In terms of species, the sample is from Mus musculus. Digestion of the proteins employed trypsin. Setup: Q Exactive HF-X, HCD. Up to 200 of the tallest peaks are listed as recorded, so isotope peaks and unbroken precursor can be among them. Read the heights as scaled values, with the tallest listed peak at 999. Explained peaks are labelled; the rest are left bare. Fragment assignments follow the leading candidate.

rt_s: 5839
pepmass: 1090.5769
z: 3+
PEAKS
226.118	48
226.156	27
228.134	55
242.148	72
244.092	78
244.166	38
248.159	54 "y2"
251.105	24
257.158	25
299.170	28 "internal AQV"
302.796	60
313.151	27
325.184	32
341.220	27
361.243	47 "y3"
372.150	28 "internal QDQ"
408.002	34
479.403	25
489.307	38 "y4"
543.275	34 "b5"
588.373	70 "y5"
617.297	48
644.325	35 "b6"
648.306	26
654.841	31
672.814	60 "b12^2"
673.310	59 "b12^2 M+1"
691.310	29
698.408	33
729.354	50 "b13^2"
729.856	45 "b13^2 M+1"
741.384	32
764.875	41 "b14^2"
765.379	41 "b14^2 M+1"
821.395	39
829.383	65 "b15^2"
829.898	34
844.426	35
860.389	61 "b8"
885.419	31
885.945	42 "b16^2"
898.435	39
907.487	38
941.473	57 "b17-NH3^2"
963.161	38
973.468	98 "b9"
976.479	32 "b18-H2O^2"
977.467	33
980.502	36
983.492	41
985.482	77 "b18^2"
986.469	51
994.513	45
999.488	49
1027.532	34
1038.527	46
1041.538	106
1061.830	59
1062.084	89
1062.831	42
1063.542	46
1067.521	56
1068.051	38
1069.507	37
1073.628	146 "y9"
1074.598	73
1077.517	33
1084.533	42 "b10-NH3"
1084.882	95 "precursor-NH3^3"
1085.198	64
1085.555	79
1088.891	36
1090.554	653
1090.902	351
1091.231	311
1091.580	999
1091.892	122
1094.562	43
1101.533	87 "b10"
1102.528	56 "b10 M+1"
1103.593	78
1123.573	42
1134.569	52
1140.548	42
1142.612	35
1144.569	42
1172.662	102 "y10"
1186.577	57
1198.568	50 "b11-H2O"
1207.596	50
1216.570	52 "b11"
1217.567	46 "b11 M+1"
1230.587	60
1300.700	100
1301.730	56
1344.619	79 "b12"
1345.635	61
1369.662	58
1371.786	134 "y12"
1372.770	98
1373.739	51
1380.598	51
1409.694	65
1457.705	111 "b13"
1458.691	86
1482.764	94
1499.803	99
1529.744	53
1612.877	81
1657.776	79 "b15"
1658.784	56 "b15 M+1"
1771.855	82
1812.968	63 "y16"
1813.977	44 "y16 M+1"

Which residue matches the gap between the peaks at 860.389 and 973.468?
The spacing comes out at 113.079. That corresponds to leucine or isoleucine (L/I), residue mass 113.084.

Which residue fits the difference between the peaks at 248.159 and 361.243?
The gap is 113.084, which matches leucine or isoleucine (L/I), residue mass 113.084.

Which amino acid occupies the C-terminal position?
Residue: lysine (K).

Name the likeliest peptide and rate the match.
KLDGETTDLQDQIAELQAQVDELKVQLTK
Estimated probability: 99%
Could also be: nothing close

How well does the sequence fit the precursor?
theoretical_mz=1090.5752; error=+1.5 ppm.

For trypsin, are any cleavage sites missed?
n = 2; after K1 and K24.